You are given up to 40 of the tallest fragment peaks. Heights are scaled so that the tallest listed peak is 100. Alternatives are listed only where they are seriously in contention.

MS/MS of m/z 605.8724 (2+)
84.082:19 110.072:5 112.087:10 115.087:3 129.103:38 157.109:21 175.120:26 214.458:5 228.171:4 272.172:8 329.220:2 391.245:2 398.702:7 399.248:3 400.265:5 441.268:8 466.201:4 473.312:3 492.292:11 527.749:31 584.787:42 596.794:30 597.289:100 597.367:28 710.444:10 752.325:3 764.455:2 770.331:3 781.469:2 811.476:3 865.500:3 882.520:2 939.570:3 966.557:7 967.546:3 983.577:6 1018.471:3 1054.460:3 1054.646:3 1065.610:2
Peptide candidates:
* KVTTAPGRKPR, very strong
Modifications: none | Formula: C52H95N19O14 | Theoretical neutral mass: 1209.7306 Da | Precursor error: -0.3 ppm | Intensity explained: 37% | Cleavages seen: 7 of 10 | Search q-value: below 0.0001 | Order not shown by the fragments: K1-V2, P6-R8
Fragment assignments: 84.08 immonium K-NH3; 112.09 immonium R-NH3; 157.11 y1-H2O; 175.12 y1; 228.17 b2; 272.17 y2; 329.22 b3; 391.25 y7^2+; 400.27 y3; 492.29 y9^2+; 597.37 p-NH3^2+; 710.44 y6; 764.46 y7-NH3; 781.47 y7; 811.48 b8; 865.50 y8-NH3; 882.52 y8; 939.57 b9; 966.56 y9-NH3; 983.58 y9; 1065.61 y10-NH3

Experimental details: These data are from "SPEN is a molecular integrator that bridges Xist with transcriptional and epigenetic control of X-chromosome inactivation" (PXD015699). The sample is from Mus musculus. Sample conditions: material: nuclear extract; extract: GFP-trap immunoprecipitate. The protein sample was treated with trypsin for digestion. For these measurements the instrument was Q Exactive HF-X and fragmentation was done by HCD.